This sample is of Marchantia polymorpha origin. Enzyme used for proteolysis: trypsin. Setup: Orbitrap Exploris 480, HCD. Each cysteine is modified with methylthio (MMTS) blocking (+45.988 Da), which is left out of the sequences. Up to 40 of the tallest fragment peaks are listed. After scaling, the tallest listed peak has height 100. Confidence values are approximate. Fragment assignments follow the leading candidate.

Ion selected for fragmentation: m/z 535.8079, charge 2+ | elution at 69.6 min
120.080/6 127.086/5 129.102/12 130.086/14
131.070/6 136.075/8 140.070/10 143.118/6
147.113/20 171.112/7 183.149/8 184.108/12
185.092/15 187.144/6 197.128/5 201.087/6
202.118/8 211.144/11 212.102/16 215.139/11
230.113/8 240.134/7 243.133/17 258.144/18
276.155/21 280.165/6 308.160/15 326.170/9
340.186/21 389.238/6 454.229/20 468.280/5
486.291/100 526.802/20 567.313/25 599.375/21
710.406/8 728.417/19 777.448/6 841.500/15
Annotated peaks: 147.113 (y1), 276.155 (y2), 389.238 (y3), 486.291 (y4), 599.375 (y5), 728.417 (y6), 841.500 (y7), 230.113 (b2), 129.102 (y1-H2O), 130.086 (y1-NH3), 258.144 (y2-H2O), 468.280 (y4-H2O), 710.406 (y6-H2O), 212.102 (b2-H2O), 326.170 (b3-NH3), 454.229 (b4-H2O), 567.313 (b5-H2O), 777.448 (b7-H2O), 202.118 (a2), 526.802 (prec-H2O^2), 183.149 (internal IP-CO), 187.144 (internal TI-CO), 197.128 (internal TI-H2O), 211.144 (internal IP), 215.139 (internal TI), 243.133 (internal IE), 340.186 (internal EIP)
Sequence: QTIEIPLEK
Assignment confidence: 0.99
Modifications: none
Molecular formula: C48H83N11O16
Matched intensity: 80%
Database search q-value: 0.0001
Organism: Marchantia polymorpha
Residues the ladder does not order: Q1-T2